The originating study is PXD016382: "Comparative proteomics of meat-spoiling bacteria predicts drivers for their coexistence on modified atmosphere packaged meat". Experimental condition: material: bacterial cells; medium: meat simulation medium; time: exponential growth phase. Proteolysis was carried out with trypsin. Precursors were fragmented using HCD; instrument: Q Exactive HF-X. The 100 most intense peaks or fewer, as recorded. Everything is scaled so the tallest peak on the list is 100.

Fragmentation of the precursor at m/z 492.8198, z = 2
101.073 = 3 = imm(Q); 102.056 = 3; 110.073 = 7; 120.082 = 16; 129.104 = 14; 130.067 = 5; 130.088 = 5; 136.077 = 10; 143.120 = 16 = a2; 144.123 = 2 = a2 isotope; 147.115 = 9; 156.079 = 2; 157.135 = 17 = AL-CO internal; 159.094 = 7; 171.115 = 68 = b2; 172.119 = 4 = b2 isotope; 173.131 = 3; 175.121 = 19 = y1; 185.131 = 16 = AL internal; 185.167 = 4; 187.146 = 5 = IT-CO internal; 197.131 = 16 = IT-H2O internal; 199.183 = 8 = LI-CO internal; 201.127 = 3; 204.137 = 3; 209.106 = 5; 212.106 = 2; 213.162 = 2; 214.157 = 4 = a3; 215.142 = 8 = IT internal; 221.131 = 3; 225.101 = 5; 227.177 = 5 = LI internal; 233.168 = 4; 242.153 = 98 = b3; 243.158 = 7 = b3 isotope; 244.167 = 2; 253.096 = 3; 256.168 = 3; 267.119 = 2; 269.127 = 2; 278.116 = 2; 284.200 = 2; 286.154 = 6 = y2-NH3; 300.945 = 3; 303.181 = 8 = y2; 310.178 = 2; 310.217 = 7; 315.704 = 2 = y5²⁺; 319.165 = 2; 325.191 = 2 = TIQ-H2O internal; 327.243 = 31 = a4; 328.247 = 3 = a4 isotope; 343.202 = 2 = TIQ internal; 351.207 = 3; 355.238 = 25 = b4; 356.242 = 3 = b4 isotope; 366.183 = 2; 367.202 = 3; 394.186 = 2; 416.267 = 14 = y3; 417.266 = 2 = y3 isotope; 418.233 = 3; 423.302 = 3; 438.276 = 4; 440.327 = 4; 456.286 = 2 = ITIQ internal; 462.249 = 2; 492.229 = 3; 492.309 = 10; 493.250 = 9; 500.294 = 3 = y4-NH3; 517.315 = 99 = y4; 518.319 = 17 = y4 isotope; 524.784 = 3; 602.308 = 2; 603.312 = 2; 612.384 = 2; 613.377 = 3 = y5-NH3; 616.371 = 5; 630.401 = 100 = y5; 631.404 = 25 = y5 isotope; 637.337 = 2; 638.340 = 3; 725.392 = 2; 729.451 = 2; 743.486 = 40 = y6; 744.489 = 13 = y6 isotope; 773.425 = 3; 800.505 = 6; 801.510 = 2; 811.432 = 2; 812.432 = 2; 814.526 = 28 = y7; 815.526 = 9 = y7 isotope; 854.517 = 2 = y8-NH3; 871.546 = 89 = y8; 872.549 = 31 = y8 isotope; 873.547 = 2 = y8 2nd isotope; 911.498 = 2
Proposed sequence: IGALITIQR
Assignment confidence: 0.99
Modified residues: none; Calculated monoisotopic mass: 983.6128 Da; Precursor mass error: +12.5 ppm; Share of listed intensity explained: 79%; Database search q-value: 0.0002; Observed mass: 983.625 Da